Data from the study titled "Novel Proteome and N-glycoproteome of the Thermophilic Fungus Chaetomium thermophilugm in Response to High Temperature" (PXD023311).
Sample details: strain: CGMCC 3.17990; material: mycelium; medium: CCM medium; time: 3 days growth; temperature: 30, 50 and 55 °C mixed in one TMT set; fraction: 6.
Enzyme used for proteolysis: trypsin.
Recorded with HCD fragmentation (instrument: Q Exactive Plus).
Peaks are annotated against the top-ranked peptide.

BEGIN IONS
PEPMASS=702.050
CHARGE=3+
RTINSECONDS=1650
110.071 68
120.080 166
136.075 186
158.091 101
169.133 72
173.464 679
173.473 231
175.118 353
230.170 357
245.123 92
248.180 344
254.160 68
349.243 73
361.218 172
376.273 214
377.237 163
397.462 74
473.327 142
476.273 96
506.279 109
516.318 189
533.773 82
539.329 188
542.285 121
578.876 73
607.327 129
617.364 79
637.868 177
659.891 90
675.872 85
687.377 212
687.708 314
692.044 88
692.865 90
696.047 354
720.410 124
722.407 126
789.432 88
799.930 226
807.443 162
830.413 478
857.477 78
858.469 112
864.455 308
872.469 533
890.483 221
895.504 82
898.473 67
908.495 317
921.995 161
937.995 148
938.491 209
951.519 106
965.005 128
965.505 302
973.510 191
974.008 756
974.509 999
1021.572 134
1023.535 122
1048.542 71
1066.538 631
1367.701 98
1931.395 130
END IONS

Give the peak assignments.
120.08 -> imm(F), 158.09 -> y1-NH3, 175.12 -> y1, 230.17 -> tag ion, 245.12 -> y2-NH3, 254.16 -> internal PR, 349.24 -> a1, 361.22 -> y3, 377.24 -> b1, 506.28 -> b2, 533.77 -> y9-NH3 2+, 542.29 -> y9 2+, 607.33 -> b3, 637.87 -> b9 2+, 692.87 -> y12 2+, 696.05 -> parent-H2O 3+, 720.41 -> b4, 789.43 -> b5-H2O, 799.93 -> y14 2+, 807.44 -> b5, 830.41 -> y7, 864.46 -> y15 2+, 872.47 -> b13 2+, 890.48 -> b6-H2O, 908.50 -> b6, 922.00 -> b14 2+, 965.51 -> b15 2+, 1021.57 -> b7, 1066.54 -> y9-NH3, 1367.70 -> y12-NH3

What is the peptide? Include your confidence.
(+229.16)-FETLSTIPRPWGEVSR
Conf.: 99%